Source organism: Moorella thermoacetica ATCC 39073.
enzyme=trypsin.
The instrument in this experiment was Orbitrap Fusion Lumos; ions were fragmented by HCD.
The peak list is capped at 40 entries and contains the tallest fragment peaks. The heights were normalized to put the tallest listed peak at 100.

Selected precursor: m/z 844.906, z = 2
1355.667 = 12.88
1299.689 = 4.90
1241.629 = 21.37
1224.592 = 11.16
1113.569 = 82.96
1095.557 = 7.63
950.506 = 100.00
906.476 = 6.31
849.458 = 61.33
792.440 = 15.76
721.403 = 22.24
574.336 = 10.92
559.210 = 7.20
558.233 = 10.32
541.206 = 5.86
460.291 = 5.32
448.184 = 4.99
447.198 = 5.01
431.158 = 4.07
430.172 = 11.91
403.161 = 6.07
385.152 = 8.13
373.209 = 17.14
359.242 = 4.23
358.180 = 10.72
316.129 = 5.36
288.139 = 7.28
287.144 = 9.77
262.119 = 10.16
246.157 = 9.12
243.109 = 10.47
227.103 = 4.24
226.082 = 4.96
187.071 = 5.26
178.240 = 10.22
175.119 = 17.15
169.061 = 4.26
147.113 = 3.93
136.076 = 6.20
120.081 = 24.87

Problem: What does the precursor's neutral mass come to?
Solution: Take the m/z, subtract 1.00728, multiply what remains by 2, and you get 1687.797 Da.

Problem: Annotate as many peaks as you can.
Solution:
175.12,y1 +R
246.16,y2 +A
359.24,y3 +L
460.29,y4 +T
574.34,y5 +N
721.40,y6 +F
792.44,y7 +A
849.46,y8 +G
950.51,y9 +T
1113.57,y10 +Y
1241.63,y11 +Q
1355.67,y12 +N
187.07,b2 +EG
448.18,b4 +FN
1095.56,y10-H2O
1224.59,y11-NH3
169.06,b2-H2O
316.13,b3-H2O
430.17,b4-H2O
431.16,b4-NH3
558.23,b5-H2O
559.21,b5-NH3
243.11,internal-NQ
262.12,internal-FN
447.20,internal-GFNQ
120.08,F immonium
136.08,Y immonium

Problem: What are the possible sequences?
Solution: EGFNQYTGAFNTLAR
Confidence: confident, 99%
Lower-ranked matches: none found

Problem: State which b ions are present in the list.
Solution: b2 and b4.